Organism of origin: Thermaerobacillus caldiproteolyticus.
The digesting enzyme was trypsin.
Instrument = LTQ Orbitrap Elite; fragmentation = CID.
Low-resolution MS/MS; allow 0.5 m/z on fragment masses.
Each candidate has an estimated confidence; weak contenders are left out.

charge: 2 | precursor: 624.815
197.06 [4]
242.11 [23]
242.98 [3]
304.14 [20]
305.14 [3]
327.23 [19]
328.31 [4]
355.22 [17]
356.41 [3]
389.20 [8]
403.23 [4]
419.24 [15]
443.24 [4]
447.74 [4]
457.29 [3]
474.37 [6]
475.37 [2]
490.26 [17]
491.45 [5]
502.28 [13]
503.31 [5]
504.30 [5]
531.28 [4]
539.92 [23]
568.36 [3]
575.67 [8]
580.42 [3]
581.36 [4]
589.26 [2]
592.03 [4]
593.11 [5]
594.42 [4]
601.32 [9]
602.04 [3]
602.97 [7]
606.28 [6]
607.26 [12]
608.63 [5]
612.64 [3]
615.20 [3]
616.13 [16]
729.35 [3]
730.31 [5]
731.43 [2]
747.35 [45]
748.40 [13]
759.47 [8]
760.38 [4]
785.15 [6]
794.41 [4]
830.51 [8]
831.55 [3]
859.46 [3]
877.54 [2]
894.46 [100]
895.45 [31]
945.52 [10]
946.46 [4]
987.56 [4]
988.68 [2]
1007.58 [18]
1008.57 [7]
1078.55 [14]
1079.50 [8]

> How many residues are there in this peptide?
11 residues in total.

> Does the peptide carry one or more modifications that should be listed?
No, none.

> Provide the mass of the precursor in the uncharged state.
The expression (m/z − 1.00728) × 2 evaluates to 1247.615 Da.

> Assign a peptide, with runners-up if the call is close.
VAAIFQEADER
Match confidence: confident, 99%

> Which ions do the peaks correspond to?
b3 at 242.11, y2 at 304.14, a4 at 327.23, b4 at 355.22, b4 isotope at 356.41, y3 at 419.24, y7++ at 447.74, a5 at 474.37, y4 at 490.26, y4 isotope at 491.45, b5 at 502.28, b5 isotope at 503.31, y9++ at 539.92, y10++ at 575.67, y5-H2O at 601.32, prec-H2O++ at 616.13, y6-H2O at 729.35, y6-NH3 at 730.31, y6 at 747.35, y6 isotope at 748.40, b7 at 759.47, b7 isotope at 760.38, b8 at 830.51, b8 isotope at 831.55, y7 at 894.46, y7 isotope at 895.45, b9 at 945.52, b9 isotope at 946.46, y8 at 1007.58, y8 isotope at 1008.57, y9 at 1078.55, y9 isotope at 1079.50

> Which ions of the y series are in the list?
y2, y3, y4, y6, y7, y8, y9 and y10.

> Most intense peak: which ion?
m/z 894.46: y7, the last 7 residues (FQEADER), charge 1+.

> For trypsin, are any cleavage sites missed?
Count: 0.

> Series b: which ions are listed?
b3, b4, b5, b7, b8 and b9.